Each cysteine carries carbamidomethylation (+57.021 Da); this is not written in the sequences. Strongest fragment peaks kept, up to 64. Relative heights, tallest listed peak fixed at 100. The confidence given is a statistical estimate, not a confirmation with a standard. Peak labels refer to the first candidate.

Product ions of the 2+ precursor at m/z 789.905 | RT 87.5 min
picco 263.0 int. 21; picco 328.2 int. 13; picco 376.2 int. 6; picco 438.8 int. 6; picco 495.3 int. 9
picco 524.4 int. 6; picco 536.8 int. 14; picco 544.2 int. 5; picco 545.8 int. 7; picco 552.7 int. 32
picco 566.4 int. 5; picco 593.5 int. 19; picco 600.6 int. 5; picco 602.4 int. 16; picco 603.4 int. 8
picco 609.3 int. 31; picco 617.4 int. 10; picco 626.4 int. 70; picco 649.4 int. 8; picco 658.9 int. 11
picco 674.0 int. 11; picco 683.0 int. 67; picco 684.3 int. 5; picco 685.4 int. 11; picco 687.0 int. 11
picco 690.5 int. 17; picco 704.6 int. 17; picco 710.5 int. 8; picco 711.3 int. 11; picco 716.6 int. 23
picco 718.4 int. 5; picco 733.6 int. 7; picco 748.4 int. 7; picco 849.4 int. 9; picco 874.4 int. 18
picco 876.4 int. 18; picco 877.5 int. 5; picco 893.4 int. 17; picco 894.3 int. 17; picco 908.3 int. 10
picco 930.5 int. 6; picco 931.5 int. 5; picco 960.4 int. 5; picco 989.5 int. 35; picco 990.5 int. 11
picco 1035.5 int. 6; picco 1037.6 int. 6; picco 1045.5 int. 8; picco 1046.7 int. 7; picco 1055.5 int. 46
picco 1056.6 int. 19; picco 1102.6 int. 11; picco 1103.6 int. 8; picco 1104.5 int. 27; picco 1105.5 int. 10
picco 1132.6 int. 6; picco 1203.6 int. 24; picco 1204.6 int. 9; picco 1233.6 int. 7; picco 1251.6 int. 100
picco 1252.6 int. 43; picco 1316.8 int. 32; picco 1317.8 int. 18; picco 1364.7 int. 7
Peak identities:
* 263.0 = y(2)
* 328.2 = b(3)
* 376.2 = y(3)
* 524.4 = b(5)
* 593.5 = a(6) or b(12)-H2O++
* 602.4 = b(12)++
* 617.4 = y(12)-H2O++
* 626.4 = y(12)++
* 649.4 = y(6)
* 658.9 = b(13)++
* 674.0 = y(13)-H2O++
* 683.0 = y(13)++
* 930.5 = b(9)
* 1045.5 = b(10)
* 1046.7 = b(10) M+1
* 1055.5 = y(10)
* 1056.6 = y(10) M+1
* 1132.6 = b(11)
* 1203.6 = b(12)
* 1204.6 = b(12) M+1
* 1233.6 = y(12)-H2O
* 1251.6 = y(12)
* 1252.6 = y(12) M+1
* 1316.8 = b(13)
* 1317.8 = b(13) M+1
* 1364.7 = y(13)
Putative peptide: TLLPVPHTADSAIDE
How sure: almost certain, 99%
Mods: none; Formula: C69H111N17O25; Intensity explained: 56%; Bond coverage: 8 of 14; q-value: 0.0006; Source protein: Probable UTP--glucose-1-phosphate uridylyltransferase (fyu1, P78811); Organism: Schizosaccharomyces pombe; Measured neutral mass: 1577.795 Da

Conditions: The analysed material came from Schizosaccharomyces pombe OY26. The sample: strain: oy26; material: whole cell lysate; extract: in-gel digest with GluC. Enzymatic digestion was performed using Glu-C. For these measurements the instrument was LTQ Orbitrap Elite and fragmentation was done by CID. Fragment m/z values are accurate only to about 0.5.